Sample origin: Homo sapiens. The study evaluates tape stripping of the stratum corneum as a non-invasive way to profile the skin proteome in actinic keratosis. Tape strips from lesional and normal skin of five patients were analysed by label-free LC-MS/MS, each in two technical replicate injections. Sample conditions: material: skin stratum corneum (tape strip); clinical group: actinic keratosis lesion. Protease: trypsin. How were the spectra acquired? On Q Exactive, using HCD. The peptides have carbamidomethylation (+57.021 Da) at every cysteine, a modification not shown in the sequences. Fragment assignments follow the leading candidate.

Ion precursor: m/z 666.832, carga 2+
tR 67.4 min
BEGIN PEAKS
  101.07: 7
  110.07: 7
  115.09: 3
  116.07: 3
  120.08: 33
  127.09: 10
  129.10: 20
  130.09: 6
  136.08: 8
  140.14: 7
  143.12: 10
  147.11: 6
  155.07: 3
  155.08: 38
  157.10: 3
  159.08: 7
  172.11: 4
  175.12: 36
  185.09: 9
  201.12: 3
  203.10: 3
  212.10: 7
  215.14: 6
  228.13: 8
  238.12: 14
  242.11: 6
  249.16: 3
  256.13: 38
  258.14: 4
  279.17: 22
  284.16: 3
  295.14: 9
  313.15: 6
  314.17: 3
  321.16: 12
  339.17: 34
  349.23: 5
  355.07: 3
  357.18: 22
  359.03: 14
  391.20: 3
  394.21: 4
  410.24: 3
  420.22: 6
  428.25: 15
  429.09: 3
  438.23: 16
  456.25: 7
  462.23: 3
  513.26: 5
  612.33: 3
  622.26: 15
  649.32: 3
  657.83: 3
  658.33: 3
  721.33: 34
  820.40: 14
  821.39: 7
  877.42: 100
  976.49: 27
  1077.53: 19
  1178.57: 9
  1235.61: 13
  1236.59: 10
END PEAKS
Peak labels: 175.12 [y1], 391.20 [y3], 462.23 [y4], 622.26 [y5], 721.33 [y6], 820.40 [y7], 877.42 [y8], 976.49 [y9], 1077.53 [y10], 1178.57 [y11], 1235.61 [y12], 155.08 [b2], 256.13 [b3], 357.18 [b4], 456.25 [b5], 513.26 [b6], 612.33 [b7], 238.12 [b3-H2O], 339.17 [b4-H2O], 438.23 [b5-H2O], 127.09 [a2], 228.13 [a3], 428.25 [a5], 657.83 [precursor-H2O^2+], 658.33 [precursor-NH3^2+], 129.10 [int. VG-CO], 157.10 [int. VG], 159.08 [int. GT], 185.09 [int. TT-H2O], 201.12 [int. TV], 203.10 [int. TT], 258.14 [int. TVG]
ID: PGTTVGVVCATDR (99%)
Modifications: only the fixed ones | Elemental formula: C54H93N17O20S | Intensity explained: 70% | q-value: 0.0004 | Protein: Desmocollin-3 (DSC3, Q14574) | Organism: Homo sapiens | Observed mass: 1331.649 Da | Residues the ladder does not order: T11-D12